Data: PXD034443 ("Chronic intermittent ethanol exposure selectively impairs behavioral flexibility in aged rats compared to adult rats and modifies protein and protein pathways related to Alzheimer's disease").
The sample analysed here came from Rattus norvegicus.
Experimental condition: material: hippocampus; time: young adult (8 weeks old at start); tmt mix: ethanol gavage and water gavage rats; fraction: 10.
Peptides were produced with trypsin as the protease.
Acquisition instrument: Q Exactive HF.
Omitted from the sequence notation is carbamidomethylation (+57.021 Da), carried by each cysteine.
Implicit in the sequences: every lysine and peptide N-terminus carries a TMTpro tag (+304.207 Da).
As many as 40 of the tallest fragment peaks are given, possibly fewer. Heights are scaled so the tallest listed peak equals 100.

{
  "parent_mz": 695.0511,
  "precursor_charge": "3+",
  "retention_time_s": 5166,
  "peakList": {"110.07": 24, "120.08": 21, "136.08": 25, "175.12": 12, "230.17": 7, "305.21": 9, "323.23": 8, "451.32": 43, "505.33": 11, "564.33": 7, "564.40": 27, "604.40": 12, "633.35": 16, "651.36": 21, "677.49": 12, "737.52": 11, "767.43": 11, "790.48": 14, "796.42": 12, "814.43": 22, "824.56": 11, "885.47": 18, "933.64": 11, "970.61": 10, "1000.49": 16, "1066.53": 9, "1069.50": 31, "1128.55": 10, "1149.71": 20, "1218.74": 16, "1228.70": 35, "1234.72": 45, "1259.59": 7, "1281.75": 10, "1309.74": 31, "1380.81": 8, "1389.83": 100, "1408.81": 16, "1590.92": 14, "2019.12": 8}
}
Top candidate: GTTSYADQMFLLK (confidence 99%)
PTMs: only the fixed ones
Molecular formula: C82[13C]14H153N17[15N]4O27S
Bonds covered: 10 of 12
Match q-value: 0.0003
Species: Rattus norvegicus
Measured neutral mass: 2082.131 Da
Residues whose order the peaks leave open: G1-T3
Fragment matches: y1 +K at 451.32, y2 +L at 564.40, y3 +L at 677.49, y4 +F at 824.56, b3 +GTT at 564.33, b4 +S at 651.36, b5 +Y at 814.43, b6 +A at 885.47, b7 +D at 1000.49, b8 +Q at 1128.55, b9 +M at 1259.59, b4-H2O at 633.35, b5-H2O at 796.42, imm F at 120.08, imm Y at 136.08, whole tag at 305.21